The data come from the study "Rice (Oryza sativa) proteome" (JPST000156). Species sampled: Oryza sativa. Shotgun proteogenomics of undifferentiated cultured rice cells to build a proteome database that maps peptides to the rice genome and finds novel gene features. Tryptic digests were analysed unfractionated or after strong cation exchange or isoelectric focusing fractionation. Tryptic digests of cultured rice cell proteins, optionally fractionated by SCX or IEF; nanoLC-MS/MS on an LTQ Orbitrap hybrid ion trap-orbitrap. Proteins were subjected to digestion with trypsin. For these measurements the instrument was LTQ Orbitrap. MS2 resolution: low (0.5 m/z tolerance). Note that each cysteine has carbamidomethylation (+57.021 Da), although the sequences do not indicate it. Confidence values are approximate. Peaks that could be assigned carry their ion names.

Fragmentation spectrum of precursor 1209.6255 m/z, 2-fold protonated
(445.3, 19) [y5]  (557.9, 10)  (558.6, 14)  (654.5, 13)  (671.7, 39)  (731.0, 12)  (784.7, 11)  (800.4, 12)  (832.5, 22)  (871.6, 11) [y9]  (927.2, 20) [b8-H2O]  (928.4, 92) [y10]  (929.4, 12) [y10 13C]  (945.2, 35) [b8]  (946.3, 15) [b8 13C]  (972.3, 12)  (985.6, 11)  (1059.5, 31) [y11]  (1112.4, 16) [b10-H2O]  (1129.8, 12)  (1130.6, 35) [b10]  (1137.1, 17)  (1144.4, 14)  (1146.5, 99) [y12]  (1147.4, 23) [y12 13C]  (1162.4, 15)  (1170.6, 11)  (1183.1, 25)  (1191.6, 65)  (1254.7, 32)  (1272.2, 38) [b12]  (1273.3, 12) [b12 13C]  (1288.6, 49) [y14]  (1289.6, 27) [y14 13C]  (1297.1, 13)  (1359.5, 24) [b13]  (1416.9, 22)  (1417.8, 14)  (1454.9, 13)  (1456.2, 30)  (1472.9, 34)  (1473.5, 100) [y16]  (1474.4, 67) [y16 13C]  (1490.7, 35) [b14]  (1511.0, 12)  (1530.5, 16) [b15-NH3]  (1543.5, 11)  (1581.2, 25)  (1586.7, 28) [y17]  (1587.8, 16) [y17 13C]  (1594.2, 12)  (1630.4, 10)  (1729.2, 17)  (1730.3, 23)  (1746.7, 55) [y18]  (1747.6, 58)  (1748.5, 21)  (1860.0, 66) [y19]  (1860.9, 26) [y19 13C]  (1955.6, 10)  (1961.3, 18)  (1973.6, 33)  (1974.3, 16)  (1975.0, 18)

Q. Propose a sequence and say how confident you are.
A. CPVTTLCIGQAASMGSLLLAAGAR [99%]

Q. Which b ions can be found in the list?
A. b8, b10, b12, b13 and b14.

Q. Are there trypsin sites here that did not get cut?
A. The peptide contains none.